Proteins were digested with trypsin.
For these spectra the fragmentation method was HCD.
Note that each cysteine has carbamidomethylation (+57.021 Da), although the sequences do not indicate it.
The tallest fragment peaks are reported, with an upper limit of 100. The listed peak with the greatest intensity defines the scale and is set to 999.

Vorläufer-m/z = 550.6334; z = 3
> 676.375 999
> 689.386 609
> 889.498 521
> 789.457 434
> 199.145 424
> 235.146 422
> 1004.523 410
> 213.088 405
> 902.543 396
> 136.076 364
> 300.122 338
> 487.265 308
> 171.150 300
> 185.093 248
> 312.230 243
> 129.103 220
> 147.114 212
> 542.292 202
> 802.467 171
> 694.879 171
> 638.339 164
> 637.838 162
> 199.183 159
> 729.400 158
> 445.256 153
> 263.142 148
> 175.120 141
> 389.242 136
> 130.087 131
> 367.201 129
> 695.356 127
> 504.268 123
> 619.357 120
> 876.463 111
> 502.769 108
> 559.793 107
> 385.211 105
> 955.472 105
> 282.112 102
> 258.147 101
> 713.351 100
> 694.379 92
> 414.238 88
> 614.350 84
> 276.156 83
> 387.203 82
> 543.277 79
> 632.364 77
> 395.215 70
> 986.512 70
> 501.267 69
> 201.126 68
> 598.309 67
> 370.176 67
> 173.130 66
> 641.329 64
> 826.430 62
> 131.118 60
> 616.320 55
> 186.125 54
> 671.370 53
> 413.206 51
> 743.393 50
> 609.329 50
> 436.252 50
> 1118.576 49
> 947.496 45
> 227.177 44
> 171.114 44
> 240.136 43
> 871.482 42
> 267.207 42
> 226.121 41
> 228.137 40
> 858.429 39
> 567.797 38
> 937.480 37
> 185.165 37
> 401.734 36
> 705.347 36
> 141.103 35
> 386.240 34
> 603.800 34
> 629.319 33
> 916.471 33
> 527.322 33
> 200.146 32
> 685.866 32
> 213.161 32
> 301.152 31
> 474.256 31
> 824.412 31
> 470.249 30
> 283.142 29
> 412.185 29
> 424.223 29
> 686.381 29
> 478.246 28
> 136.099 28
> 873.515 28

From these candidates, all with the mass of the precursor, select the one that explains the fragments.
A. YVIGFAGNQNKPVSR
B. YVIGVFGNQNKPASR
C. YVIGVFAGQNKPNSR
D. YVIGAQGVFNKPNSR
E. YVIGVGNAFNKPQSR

Answer: E
Tally of matched b and y ions: 6 for A, 8 for B, 8 for C, 6 for D and 13 for E.

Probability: 95%
Peak assignments: 136.08 = Imm-Y; 175.12 = y1; 235.15 = a2; 263.14 = b2; 474.26 = y8²⁺; 487.27 = y4; 559.79 = y10²⁺; 609.33 = y11²⁺; 629.32 = y12-NH3²⁺; 637.84 = y12²⁺; 638.34 = y12²⁺ iso1; 685.87 = b13-H2O²⁺; 694.38 = y13²⁺; 694.88 = b13²⁺; 729.40 = y6; 876.46 = y7; 947.50 = y8; 1118.58 = y10